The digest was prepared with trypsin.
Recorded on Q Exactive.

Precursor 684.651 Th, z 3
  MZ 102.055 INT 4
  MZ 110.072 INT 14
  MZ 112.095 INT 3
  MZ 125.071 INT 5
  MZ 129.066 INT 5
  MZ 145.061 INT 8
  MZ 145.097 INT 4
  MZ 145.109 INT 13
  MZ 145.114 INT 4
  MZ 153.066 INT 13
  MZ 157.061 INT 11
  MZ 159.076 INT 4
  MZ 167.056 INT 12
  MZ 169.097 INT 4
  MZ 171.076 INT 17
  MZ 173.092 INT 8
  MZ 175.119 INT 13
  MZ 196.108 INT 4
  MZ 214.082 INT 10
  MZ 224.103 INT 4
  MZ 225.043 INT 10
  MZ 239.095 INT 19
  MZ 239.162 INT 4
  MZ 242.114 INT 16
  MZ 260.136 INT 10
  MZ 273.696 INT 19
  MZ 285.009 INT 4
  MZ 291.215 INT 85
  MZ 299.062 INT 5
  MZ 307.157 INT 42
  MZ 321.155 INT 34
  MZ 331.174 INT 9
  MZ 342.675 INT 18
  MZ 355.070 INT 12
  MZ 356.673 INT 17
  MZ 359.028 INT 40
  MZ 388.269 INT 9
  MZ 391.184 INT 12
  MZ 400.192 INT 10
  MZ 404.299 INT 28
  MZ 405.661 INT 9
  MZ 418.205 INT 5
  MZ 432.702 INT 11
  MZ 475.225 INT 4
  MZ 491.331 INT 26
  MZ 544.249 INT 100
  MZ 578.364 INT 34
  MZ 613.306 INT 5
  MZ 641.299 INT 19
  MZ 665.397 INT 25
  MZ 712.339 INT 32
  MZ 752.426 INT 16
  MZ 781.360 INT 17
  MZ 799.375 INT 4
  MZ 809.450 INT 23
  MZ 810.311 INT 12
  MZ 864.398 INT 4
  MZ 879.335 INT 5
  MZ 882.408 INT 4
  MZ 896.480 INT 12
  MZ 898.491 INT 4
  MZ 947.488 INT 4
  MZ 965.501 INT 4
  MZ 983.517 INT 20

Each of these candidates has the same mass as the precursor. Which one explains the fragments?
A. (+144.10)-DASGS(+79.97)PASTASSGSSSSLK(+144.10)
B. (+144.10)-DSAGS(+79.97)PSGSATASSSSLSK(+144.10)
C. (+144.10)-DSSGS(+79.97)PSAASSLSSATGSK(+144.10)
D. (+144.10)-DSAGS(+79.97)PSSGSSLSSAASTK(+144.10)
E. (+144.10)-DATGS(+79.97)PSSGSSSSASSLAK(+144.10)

A.

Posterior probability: 99%
What each peak is: 291.22 = y_1 | 404.30 = y_2 | 491.33 = y_3 | 578.36 = y_4 | 665.40 = y_5 | 752.43 = y_6 | 809.45 = y_7 | 896.48 = y_8 | 983.52 = y_9 | 260.14 = b_1 | 331.17 = b_2 | 418.21 = b_3 | 475.23 = b_4 | 810.31 = b_7 | 965.50 = y_9-H2O | 613.31 = y_12-NH3^2 | 400.19 = b_3-H2O | 544.25 = b_5-H3PO4 | 641.30 = b_6-H3PO4 | 712.34 = b_7-H3PO4 | 799.38 = b_8-H3PO4 | 879.34 = b_8-H2O | 145.06 = internal SG | 145.10 = internal TA-CO | 159.08 = internal AS | 169.10 = internal PA | 173.09 = internal TA | 145.11 = intact tag